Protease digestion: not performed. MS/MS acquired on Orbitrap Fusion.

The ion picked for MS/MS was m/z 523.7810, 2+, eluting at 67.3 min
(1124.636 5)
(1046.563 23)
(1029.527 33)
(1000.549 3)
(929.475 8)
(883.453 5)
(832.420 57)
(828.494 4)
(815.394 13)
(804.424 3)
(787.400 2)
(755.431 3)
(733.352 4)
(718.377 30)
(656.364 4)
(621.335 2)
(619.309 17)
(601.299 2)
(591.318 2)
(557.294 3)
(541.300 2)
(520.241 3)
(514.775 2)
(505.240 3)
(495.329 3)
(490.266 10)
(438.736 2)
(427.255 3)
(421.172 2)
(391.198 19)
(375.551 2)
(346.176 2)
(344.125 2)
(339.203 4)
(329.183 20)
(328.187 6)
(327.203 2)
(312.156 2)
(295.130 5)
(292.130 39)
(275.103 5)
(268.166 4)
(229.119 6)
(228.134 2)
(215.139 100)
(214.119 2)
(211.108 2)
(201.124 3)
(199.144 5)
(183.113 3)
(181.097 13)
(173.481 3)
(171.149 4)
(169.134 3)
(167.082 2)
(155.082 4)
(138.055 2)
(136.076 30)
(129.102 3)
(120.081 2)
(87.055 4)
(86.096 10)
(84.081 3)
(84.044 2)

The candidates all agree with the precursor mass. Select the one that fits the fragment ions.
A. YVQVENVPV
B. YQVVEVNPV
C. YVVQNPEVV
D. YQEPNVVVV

Option B. How many b and y ions does each candidate match? 9 for A, 12 for B, 3 for C and 4 for D.

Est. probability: 99%
Assignments: 84.044 imm E-H2O, 87.055 imm N, 136.076 imm Y, 171.149 internal VV-CO, 199.144 internal VV, 201.124 internal VE-CO, 211.108 internal VE-H2O, 214.119 internal VN, 215.139 y2+, 228.134 internal QV, 229.119 internal VE, 275.103 b2-NH3+, 292.130 b2+, 312.156 y3-NH3+, 327.203 internal QVV, 328.187 internal VVE, 329.183 y3+, 391.198 b3+, 427.255 internal VVEV, 490.266 b4+, 514.775 p-H2O++, 557.294 y5+, 591.318 a5+, 601.299 b5-H2O+, 619.309 b5+, 656.364 y6+, 718.377 b6+, 755.431 y7+, 804.424 a7+, 815.394 b7-NH3+, 832.420 b7+, 929.475 b8+